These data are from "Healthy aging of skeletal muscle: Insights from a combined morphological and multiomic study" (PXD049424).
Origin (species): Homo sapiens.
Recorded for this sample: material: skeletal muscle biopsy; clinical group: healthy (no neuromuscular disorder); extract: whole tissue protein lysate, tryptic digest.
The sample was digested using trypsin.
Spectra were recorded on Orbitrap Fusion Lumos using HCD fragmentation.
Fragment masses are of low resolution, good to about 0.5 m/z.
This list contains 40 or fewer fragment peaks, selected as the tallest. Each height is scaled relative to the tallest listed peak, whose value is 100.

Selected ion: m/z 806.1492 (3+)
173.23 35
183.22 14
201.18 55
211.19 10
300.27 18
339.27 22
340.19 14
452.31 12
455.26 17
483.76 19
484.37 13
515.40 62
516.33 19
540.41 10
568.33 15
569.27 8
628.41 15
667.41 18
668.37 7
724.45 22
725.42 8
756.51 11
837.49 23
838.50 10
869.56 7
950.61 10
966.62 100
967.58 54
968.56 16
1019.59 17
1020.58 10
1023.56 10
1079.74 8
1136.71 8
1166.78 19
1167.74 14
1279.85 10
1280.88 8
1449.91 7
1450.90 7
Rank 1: SLVPLEDLVGIISLPLQIPTLGK via the M+1 peak (35%) or SLVPLEDLVGIISLPLQ(deam)IPTLGK (5%) or anything else (60%)
Peaks accounted for, taking the likeliest candidate:
173.23	a2
183.22	b2-H2O
201.18	b2
300.27	b3
483.76	y9(2+) or b9(2+)
515.40	y5
516.33	y5+i
540.41	y10(2+)
628.41	y6
756.51	y7
869.56	y8
966.62	y9 or b9
1023.56	b10
1079.74	y10
1136.71	b11
1166.78	y11
1167.74	y11+i
1279.85	y12
1280.88	y12+i